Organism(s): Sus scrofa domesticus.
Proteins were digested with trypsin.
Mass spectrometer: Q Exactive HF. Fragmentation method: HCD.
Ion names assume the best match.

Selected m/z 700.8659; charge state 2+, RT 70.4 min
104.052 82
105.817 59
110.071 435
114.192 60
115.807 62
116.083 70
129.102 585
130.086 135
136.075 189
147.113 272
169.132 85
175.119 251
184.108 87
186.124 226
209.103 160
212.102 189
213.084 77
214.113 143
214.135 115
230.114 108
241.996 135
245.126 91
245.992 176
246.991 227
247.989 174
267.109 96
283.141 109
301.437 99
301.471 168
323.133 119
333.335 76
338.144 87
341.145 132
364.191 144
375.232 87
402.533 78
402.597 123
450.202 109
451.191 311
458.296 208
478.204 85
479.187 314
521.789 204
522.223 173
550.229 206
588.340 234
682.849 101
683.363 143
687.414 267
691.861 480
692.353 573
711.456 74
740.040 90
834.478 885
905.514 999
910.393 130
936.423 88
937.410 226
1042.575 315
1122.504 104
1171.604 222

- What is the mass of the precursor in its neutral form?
  Mass (neutral) 1399.717 Da, computed as (m/z − 1.00728) × 2.

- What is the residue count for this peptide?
  12 residues long.

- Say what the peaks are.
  [(175.119, "y1+ +R"), (375.232, "y3+ +LS"), (588.340, "y5+ +NV"), (687.414, "y6+ +V"), (834.478, "y7+ +F"), (905.514, "y8+ +A"), (1042.575, "y9+ +H"), (521.789, "y9++"), (1171.604, "y10+ +E"), (230.114, "b2+ +QT"), (245.126, "y2-NH3+"), (212.102, "b2-H2O+"), (213.084, "b2-NH3+"), (341.145, "b3-H2O+"), (478.204, "b4-H2O+"), (479.187, "b4-NH3+"), (550.229, "b5-NH3+"), (910.393, "b8-NH3+"), (691.861, "prec-H2O++"), (692.353, "prec-NH3++"), (209.103, "internal-HA"), (267.109, "internal-EH"), (338.144, "internal-EHA"), (110.071, "H immonium")]

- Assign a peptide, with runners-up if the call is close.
  QTEHAFVNVLSR
Estimated confidence: 0.99

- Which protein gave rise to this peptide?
  Fatty acid synthase (A0A4X1U8L3), residues 1555 to 1566 (other genes whose proteins hold it: 8).

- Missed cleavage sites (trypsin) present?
  None were missed.